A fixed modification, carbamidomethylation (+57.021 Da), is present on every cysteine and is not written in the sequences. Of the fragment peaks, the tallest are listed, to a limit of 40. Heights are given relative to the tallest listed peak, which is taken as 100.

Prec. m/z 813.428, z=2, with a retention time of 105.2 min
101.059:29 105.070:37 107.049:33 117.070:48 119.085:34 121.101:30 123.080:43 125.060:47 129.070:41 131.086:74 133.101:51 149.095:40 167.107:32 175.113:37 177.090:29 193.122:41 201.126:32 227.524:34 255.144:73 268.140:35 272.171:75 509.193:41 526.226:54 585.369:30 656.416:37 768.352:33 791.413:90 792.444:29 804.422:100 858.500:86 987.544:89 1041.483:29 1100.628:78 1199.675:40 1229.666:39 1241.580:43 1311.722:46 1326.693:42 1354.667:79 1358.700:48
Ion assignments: 804.42 (parent-H2O²⁺); 987.54 (y_9); 858.50 (y_8); 1354.67 (b_12); 1100.63 (y_10); 272.17 (y_2); 255.14 (y_2-NH3); 526.23 (b_4); 1358.70 (y_12); 1241.58 (b_11); 1326.69 (a_12); 509.19 (b_4-NH3); 1229.67 (y_11); 656.42 (y_6); 268.14 (b_2); 768.35 (b_6); 585.37 (y_5); 1041.48 (b_9)
Call: [-17.0265]-QREELETTALSLPR
Confidence in the match: firm
PTMs: cyclisation to pyroglutamate on the N-terminus
Matched intensity: 52%
Bonds covered: 9 of 13
Taxon: Saccharomyces cerevisiae
Measured neutral mass: 1624.841 Da
Residues whose order the peaks leave open: Q1-R2, L10-S11, P13-R14

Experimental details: Biological source: Saccharomyces cerevisiae. Recorded for this sample: material: mitochondria. Digestion enzyme: trypsin. Spectra from Orbitrap Exploris 480.